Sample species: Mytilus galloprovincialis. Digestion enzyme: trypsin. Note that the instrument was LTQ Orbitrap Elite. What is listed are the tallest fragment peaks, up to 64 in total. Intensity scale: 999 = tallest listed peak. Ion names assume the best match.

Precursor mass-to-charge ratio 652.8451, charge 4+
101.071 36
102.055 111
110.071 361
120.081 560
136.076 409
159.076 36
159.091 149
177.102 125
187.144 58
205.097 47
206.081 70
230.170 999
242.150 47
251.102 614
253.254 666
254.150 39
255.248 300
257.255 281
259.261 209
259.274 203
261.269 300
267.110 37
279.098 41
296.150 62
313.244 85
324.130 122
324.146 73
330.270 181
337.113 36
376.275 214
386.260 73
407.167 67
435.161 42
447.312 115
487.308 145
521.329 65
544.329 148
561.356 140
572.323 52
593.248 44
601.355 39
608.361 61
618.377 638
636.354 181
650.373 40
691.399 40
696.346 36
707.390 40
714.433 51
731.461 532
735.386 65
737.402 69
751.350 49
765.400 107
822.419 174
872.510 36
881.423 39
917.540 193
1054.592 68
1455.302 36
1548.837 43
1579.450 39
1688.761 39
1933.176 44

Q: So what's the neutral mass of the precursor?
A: 2607.351 Da, calculated as (m/z − 1.00728) × 4.

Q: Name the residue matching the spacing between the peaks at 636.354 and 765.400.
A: The gap is 129.046, which matches glutamate (E), residue mass 129.043.

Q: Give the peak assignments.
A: 376.275 [y1] | 447.312 [y2] | 561.356 [y3] | 618.377 [y4] | 731.461 [y5] | 917.540 [y6] | 1054.592 [y7] | 279.098 [b2] | 636.354 [b3] | 765.400 [b4] | 822.419 [b5] | 544.329 [y3-NH3] | 601.355 [y4-NH3] | 714.433 [y5-NH3] | 251.102 [a2] | 608.361 [a3] | 737.402 [a4] | 159.076 [internal-GT] | 177.102 [internal-GF-CO] | 205.097 [internal-GF] | 242.150 [internal-LQ] | 267.110 [internal-EH] | 296.150 [internal-HW-CO] | 324.130 [internal-GEH] | 324.146 [internal-HW] | 487.308 [internal-K(+229.16)E] | 521.329 [internal-YK(+229.16)] | 650.373 [internal-YK(+229.16)E] | 691.399 [internal-K(+229.16)EGF] | 707.390 [internal-YK(+229.16)EG] | 101.071 [Q immonium] | 102.055 [E immonium] | 110.071 [H immonium] | 120.081 [F immonium] | 136.076 [Y immonium] | 159.091 [W immonium] | 230.170 [intact tag]

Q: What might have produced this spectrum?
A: DYK(+229.16)EGFGTLQGEHWLGNAK(+229.16) - high, 98%

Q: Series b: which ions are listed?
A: b2, b3, b4 and b5.

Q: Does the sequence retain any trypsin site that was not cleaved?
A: The number of missed sites is 1: after K3.

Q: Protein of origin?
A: Fibrinogen C-terminal domain-containing protein (MGAL_10B005797, A0A8B6E316), residues 89 to 107 (not unique: other genes encoding it, 1).

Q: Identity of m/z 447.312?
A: What appears at m/z 447.312 is y2, namely the last 2 residues (AK), charge 1+.